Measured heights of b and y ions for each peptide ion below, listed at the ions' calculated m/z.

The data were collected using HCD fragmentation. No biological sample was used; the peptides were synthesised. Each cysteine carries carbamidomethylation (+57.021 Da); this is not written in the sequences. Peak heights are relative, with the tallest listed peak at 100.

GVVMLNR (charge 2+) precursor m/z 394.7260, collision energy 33
* (157.10, 26) b2
* (175.12, 36) y1
* (256.17, 9) b3
* (267.15, 1) y4²⁺
* (289.16, 12) y2
* (402.25, 61) y3
* (533.29, 100) y4
* (614.33, 1) b6
* (632.35, 78) y5

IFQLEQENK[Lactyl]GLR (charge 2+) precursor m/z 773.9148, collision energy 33
* (175.12, 17) y1
* (261.16, 25) b2
* (288.20, 4) y2
* (345.22, 26) y3
* (389.22, 46) b3
* (458.75, 1) y7²⁺
* (502.30, 4) b4
* (545.34, 9) y4
* (579.81, 1) y9²⁺
* (630.32, 1) b10²⁺
* (631.34, 2) b5
* (643.84, 1) y10²⁺
* (659.38, 29) y5
* (759.40, 1) b6
* (788.43, 33) y6
* (888.45, 1) b7
* (916.48, 68) y7
* (1045.53, 100) y8
* (1158.61, 94) y9
* (1286.67, 39) y10
* (1433.74, 6) y11

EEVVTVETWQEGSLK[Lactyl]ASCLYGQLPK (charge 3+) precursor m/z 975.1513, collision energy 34
* (147.11, 35) y1
* (244.17, 100) y2
* (259.09, 70) b2
* (357.25, 25) y3
* (358.16, 40) b3
* (542.33, 19) y5
* (705.39, 13) y6